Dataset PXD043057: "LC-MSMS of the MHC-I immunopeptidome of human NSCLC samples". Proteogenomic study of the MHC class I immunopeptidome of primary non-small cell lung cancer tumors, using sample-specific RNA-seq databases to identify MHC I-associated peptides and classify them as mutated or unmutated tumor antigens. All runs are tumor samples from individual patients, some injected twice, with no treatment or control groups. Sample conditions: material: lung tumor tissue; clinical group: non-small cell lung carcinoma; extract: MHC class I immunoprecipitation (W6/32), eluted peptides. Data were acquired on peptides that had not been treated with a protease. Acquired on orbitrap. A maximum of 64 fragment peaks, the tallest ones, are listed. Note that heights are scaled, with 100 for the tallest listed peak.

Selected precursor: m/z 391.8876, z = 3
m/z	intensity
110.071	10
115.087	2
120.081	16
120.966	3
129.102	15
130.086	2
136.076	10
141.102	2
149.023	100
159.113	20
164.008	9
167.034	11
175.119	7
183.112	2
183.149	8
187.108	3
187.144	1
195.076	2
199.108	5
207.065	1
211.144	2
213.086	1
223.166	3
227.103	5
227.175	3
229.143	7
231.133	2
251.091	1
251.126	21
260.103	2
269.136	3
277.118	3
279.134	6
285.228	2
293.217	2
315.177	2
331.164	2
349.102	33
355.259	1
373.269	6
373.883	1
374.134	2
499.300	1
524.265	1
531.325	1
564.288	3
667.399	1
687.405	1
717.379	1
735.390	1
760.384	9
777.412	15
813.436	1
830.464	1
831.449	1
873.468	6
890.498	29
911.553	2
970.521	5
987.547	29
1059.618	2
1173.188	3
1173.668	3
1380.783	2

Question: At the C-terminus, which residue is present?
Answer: R (arginine).

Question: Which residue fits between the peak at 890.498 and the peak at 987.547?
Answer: It works out to 97.049, which fits proline (P) (residue mass 97.053).

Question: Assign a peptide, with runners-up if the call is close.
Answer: SVPIGRFQNR
Reliability: 99%

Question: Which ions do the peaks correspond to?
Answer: y8+ at 987.547; y7+ at 890.498; a2+ at 159.113; imm F at 120.081; y6+ at 777.412; y6-NH3+ at 760.384; y1+ at 175.119; y7-NH3+ at 873.468; y8-NH3+ at 970.521; b2+ at 187.108; y4+ at 564.288

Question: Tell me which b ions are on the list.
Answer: b2.

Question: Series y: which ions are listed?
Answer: y1, y4, y6, y7 and y8.

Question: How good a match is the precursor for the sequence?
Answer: Since the calculated m/z is 391.8878, the error works out to -0.4 ppm.